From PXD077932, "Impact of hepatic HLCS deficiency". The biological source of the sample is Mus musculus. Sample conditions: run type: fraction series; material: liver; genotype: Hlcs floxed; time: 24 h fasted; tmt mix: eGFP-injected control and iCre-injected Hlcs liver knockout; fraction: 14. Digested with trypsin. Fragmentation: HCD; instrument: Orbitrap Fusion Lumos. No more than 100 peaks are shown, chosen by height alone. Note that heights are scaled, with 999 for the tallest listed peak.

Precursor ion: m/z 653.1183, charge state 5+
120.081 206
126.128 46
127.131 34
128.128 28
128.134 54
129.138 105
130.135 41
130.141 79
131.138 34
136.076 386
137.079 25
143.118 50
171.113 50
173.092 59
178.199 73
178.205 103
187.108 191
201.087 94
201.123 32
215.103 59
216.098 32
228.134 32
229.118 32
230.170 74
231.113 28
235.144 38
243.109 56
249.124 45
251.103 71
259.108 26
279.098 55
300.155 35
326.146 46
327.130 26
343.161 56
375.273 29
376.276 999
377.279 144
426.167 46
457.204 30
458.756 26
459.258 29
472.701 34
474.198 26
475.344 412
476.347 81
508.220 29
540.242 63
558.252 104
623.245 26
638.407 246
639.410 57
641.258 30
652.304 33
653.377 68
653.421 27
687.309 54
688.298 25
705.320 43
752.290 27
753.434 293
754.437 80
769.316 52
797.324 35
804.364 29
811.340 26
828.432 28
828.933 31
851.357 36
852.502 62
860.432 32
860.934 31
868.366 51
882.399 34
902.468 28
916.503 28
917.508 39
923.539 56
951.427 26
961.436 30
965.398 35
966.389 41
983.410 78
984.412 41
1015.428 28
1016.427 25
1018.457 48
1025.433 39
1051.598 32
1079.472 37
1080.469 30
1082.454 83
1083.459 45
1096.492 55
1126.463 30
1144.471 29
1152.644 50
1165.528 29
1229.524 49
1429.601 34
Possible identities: {"DVQNTFYDIVAEFGPM[Oxidation]EHTQAVDYVK[TMT6plex]": "95%"}
Chemical formula: C144[13C]4H218N33[15N]O47S | Monoisotopic mass: 3260.5539 Da | Explained intensity: 78% | Backbone bonds with an ion: 16 of 25 | Protein: NADPH--cytochrome P450 reductase (Por, P37040) | Protein positions: 639-664 | Organism: Mus musculus | Observed mass: 3260.555 Da
Assigned peaks: F immonium at 120.081; reporter at 126.128; reporter at 127.131; reporter at 128.128; reporter at 128.134; reporter at 129.138; reporter at 130.135; reporter at 130.141; reporter at 131.138; Y immonium at 136.076; Y immonium M+1 at 137.079; int VA-CO at 143.118; int VA at 171.113; int AE-CO at 173.092; a2 at 187.108; int AE at 201.087; int DI-CO at 201.123; b2 at 215.103; int NT at 216.098; int VQ at 228.134; int DI at 229.118; cleaved tag at 230.170; int TF-H2O at 231.113; int QN at 243.109; int TF at 249.124; int YD-CO at 251.103; int YD at 279.098; int VAE at 300.155; b3 at 343.161; y1 at 376.276; y1 M+1 at 377.279; int FYD at 426.167; b4 at 457.204; y2 at 475.344; y2 M+1 at 476.347; b5-H2O at 540.242; b5 at 558.252; y3 at 638.407; y3 M+1 at 639.410; b6-H2O at 687.309; b6-NH3 at 688.298; b6 at 705.320; y4 at 753.434; y4 M+1 at 754.437; y13-CH4SO^2+ at 828.432; y13-CH4SO^2+ M+1 at 828.933; b7-NH3 at 851.357; y5 at 852.502; y13^2+ at 860.432; y13^2+ M+1 at 860.934; y6 at 923.539; b8-H2O at 965.398; b8-NH3 at 966.389; b8 at 983.410; b8 M+1 at 984.412; y7 at 1051.598; b9-NH3 at 1079.472; b9-NH3 M+1 at 1080.469; b9 at 1096.492; y8 at 1152.644